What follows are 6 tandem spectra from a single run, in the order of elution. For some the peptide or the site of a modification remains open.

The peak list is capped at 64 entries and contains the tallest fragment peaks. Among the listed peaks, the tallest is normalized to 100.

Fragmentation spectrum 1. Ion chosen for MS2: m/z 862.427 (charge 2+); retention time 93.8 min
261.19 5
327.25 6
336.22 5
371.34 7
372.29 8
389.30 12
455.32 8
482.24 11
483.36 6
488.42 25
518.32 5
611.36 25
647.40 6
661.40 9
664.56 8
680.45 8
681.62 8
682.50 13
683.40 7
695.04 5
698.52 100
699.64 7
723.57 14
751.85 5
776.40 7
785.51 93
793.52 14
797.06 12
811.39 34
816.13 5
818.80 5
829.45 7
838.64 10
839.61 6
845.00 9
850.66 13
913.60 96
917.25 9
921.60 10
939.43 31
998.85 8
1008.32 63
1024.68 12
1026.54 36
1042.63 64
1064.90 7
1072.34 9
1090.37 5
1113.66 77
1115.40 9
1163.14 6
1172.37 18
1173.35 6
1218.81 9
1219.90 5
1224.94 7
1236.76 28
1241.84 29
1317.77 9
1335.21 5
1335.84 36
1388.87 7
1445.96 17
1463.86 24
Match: MFGFQAEGASPIVQNK
Estimated confidence: 0.99
Elemental formula: C77H118N20O23S | Order not shown by the fragments: G8-A9, P11-I12, N15-K16
Explained peaks:
ion	m/z
b3	336.22
y3-H2O	371.34
y3-NH3	372.29
y3	389.30
a4	455.32
y4	488.42
b5	611.36
y6-H2O	680.45
b6	682.50
b6 isotope	683.40
y13(2+)	695.04
y6	698.52
y6 isotope	699.64
y14(2+)	723.57
y7	785.51
b7-H2O	793.52
y15(2+)	797.06
b7	811.39
y8-H2O	838.64
y9	913.60
b9-H2O	921.60
b9	939.43
y10-H2O	1024.68
b10	1026.54
y10	1042.63
y11	1113.66
b12	1236.76
y12	1241.84
b13-H2O	1317.77
b13	1335.84
y13	1388.87
y14	1445.96
b14	1463.86

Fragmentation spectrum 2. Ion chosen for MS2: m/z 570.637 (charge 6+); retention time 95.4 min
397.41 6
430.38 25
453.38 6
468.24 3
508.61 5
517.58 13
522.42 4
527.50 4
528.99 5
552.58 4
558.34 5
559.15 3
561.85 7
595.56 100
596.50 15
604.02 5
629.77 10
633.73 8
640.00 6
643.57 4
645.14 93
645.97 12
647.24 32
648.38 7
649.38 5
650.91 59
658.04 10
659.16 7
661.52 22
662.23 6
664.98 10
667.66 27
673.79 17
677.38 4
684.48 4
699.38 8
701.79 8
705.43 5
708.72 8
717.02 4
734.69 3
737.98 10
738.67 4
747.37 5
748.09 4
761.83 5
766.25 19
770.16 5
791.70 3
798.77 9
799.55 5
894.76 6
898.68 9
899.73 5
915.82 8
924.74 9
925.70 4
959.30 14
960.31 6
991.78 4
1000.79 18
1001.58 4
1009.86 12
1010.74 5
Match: VASTITSHDAGYLDKDLETIVGVQTEKPFKR
Estimated confidence: 0.80
Not ruled out: other [0.20]
Explained peaks:
ion	m/z
y8(2+)	517.58
y10(2+)	595.56
y11(2+)	645.14
y18(3+) or y12(2+)	701.79
b18(2+)	959.30
b19(2+)	1009.86

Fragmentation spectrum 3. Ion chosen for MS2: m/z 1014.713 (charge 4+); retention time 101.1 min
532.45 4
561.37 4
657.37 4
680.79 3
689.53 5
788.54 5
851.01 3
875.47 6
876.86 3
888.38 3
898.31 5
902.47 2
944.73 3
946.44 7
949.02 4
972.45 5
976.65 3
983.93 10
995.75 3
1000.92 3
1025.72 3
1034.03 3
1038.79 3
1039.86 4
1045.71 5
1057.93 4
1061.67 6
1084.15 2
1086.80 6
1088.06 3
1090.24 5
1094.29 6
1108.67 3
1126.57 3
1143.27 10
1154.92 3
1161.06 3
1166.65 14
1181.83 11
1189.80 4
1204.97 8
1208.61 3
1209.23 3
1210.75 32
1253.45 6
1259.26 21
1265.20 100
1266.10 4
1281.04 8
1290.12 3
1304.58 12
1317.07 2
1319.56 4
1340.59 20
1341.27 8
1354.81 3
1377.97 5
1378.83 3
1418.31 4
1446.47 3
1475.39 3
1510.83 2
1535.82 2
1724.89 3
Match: TYYSDFESDIKSPNTEIYQHEMPGGQYSNLSQQAK
Estimated confidence: 0.98
Elemental formula: C177H259N45O63S | Order not shown by the fragments: T1-D5, F6-D9, K11-T15, E16-M22, P23-G25, N29-L30, S31-K35
Explained peaks:
ion	m/z
y5	561.37
y7	788.54
y8	875.47
y26(3+)	983.93
y9	1038.79
b9	1108.67
y30(3+)	1143.27
y20(2+)	1154.92
y10	1166.65
y13	1377.97
y13 isotope	1378.83
y25(2+)	1418.31

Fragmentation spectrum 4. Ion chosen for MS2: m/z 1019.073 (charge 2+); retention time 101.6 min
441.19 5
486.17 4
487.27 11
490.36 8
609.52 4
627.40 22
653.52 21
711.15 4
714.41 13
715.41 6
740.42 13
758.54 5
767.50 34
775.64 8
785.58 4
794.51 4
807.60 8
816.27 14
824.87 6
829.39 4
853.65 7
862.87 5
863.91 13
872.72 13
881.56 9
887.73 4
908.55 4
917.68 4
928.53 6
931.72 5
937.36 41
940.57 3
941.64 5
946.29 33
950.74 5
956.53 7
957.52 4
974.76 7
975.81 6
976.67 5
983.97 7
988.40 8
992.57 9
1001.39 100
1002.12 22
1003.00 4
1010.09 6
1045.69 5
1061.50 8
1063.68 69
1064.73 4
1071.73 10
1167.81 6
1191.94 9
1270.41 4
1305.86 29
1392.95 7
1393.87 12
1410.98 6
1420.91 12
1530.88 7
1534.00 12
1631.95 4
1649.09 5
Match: QFLDLDNKPILIHTLEK
Estimated confidence: 0.85
Not ruled out: QFLDIDNKPILIHTIEK [0.15]
Elemental formula: C94H153N23O27 | Order not shown by the fragments: Q1-D4, T14-K17
Explained peaks (first sequence):
ion	m/z
b4-H2O	486.17
b4-NH3	487.27
y4	490.36
y5	627.40
y11(2+)	653.52
y12(2+)	711.15
b6-H2O	714.41
y6	740.42
y13-H2O(2+)	758.54
y13(2+)	767.50
y14-H2O(2+) or b14-H2O(2+)	816.27
b7-NH3	829.39
y7	853.65
y15-H2O(2+) or b15-H2O(2+)	872.72
y15(2+) or b15(2+)	881.56
b16(2+) or y16-H2O(2+)	946.29
b8-H2O	956.53
prec-H2O(2+)	1010.09
y9-H2O	1045.69
y9	1063.68
y9 isotope	1064.73
b9	1071.73
b10-NH3	1167.81
y10	1191.94
y11	1305.86
b12-H2O	1392.95
b12-NH3	1393.87
b12	1410.98
y12	1420.91
b13-NH3	1530.88
y13	1534.00

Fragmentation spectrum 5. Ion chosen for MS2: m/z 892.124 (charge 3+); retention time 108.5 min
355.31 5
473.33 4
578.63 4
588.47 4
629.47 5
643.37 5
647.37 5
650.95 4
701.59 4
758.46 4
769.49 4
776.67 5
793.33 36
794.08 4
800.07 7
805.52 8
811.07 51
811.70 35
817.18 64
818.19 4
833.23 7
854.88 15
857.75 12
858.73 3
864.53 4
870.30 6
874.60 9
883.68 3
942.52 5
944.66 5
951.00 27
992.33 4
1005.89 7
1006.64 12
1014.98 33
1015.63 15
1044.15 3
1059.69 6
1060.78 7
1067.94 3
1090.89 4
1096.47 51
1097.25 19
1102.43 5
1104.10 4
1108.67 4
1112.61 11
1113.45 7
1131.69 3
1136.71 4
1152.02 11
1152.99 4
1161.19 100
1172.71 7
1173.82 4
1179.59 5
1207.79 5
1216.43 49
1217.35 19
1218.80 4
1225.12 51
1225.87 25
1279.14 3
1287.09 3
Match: IIQEYQDAEGNLKIDQDIINDVK
Estimated confidence: 0.99
Elemental formula: C116H188N30O42 | Order not shown by the fragments: Q6-A8, G10-L12, D15-D17, I19-K23
Explained peaks:
ion	m/z
b3	355.31
y5	588.47
b5	647.37
y11(2+)	650.95
y6	701.59
b6-NH3	758.46
y14(2+)	793.33
y21(3+)	817.18
y22(3+)	854.88
y15(2+)	857.75
y18(2+)	1014.98
b18(2+)	1044.15
y9	1059.69
y19(2+)	1096.47
y20-NH3(2+) or y20-H2O(2+)	1152.02
y10	1172.71
y10 isotope	1173.82

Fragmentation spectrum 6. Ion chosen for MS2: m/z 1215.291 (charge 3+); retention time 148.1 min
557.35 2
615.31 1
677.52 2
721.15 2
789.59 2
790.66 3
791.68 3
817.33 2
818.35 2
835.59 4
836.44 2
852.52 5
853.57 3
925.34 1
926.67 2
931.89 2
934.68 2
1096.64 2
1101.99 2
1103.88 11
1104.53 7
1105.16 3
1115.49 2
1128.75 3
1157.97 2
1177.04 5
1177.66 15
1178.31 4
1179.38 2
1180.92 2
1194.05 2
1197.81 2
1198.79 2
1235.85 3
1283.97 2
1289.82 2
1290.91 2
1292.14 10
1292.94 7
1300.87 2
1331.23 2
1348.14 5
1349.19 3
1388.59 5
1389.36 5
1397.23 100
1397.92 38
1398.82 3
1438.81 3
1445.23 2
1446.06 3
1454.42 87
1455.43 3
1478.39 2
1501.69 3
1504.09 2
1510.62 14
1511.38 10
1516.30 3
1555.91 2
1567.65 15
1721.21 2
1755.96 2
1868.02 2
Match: FSNYLLNPINDFPELFTDTLVNSISANKDITK
Estimated confidence: 0.90
Elemental formula: C166H255N39O53 | Order not shown by the fragments: F1-L5, L6-N7, N10-F12, P13-L20, V21-S25, A26-K32
Explained peaks:
ion	m/z
y7	789.59
b7-NH3	835.59
b7-NH3 isotope	836.44
b7	852.52
b7 isotope	853.57
y20(2+)	1103.88
b20(2+)	1178.31
y12	1289.82
y12 isotope	1290.91
y23(2+)	1292.14
y24(2+)	1348.14
b12	1438.81
y27(2+)	1510.62

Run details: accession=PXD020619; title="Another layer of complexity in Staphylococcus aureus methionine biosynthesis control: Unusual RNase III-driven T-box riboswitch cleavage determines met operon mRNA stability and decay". The sample originates from Staphylococcus aureus subsp. aureus str. Newman. Digestion: trypsin. Which fragmentation method? CID. Fragment m/z values are accurate only to about 0.5.